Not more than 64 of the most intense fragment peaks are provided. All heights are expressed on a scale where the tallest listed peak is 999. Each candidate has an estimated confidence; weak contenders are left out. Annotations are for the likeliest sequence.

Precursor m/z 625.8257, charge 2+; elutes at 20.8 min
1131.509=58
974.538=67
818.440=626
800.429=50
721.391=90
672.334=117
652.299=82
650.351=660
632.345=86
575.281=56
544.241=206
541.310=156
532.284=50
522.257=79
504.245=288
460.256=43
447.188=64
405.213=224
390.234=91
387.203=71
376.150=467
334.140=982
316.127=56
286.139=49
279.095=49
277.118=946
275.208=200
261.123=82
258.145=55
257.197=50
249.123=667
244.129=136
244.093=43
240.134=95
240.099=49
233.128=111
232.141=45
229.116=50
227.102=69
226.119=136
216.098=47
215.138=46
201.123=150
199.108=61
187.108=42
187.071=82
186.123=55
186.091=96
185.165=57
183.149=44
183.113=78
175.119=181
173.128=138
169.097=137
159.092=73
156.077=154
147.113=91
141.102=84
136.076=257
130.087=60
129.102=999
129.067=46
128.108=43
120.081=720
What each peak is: 147.113 (y1+ +K), 275.208 (y2+ +K), 390.234 (y3+ +D), 650.351 (y5+ +PY), 721.391 (y6+ +A), 818.440 (y7+ +P), 974.538 (y9+ +GV), 277.118 (b2+ +FE), 334.140 (b3+ +G), 129.102 (y1-H2O+), 130.087 (y1-NH3+), 257.197 (y2-H2O+), 632.345 (y5-H2O+), 800.429 (y7-H2O+), 316.127 (b3-H2O+), 249.123 (a2+), 141.102 (internal PA-CO), 169.097 (internal PA), 187.071 (internal EG), 233.128 (internal PY-CO), 244.129 (internal DK), 261.123 (internal PY), 279.095 (internal YD), 286.139 (internal EGV), 376.150 (internal PYD), 447.188 (internal APYD), 504.245 (internal PYDK), 544.241 (internal PAPYD), 672.334 (internal PAPYDK), 120.081 (immonium F), 136.076 (immonium Y)
Proposed peptides: {"FEGVPAPYDKK": 0.99}
PTMs: none; Monoisotopic mass: 1249.6343 Da; Precursor error: +2.0 ppm; Share of listed intensity explained: 76%; Bond coverage: 8 of 10; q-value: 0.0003; Source protein: 60S ribosomal protein (AA0117_g7204, A0A177DWA3); Observed mass: 1249.637 Da; Cleavage: one end was not made by the enzyme; Residues whose order the peaks leave open: F1-E2, P7-Y8

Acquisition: Experimental condition: organism: Alternaria alternata; material: resting conidia. Digestion protease: trypsin. Run on Q Exactive.